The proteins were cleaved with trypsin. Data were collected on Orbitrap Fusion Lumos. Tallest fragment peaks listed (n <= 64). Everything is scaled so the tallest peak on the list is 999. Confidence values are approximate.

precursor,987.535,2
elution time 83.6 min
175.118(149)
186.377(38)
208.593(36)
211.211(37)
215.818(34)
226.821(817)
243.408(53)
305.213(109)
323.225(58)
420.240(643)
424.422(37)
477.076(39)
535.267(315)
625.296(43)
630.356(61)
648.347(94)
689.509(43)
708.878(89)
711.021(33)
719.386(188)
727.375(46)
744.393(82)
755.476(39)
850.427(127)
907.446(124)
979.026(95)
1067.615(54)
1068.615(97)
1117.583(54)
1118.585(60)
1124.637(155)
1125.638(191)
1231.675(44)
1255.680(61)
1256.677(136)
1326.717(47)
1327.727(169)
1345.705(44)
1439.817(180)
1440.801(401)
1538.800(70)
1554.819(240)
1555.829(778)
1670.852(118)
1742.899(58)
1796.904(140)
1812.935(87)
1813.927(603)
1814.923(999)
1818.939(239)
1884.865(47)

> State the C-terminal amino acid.
Arginine, symbol R.

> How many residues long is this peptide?
Residues: 16.

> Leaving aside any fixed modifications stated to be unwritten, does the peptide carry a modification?
Yes, record a TMTpro tag on the N-terminus.

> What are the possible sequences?
1. [+304.2071]-DDIAMGPLINAAALER | near certain

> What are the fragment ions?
{"175.118": "y1+", "305.213": "whole tag", "420.240": "b1+", "535.267": "b2+", "630.356": "y6+", "648.347": "b3+", "719.386": "b4+", "727.375": "y7-NH3+", "744.393": "y7+", "850.427": "b5+", "907.446": "b6+", "979.026": "prec-NH3++", "1067.615": "y10+", "1117.583": "b8+", "1118.585": "b8+ isotope", "1124.637": "y11+", "1125.638": "y11+ isotope", "1255.680": "y12+", "1326.717": "y13+", "1439.817": "y14+", "1554.819": "y15+"}

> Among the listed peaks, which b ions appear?
b1, b2, b3, b4, b5, b6 and b8.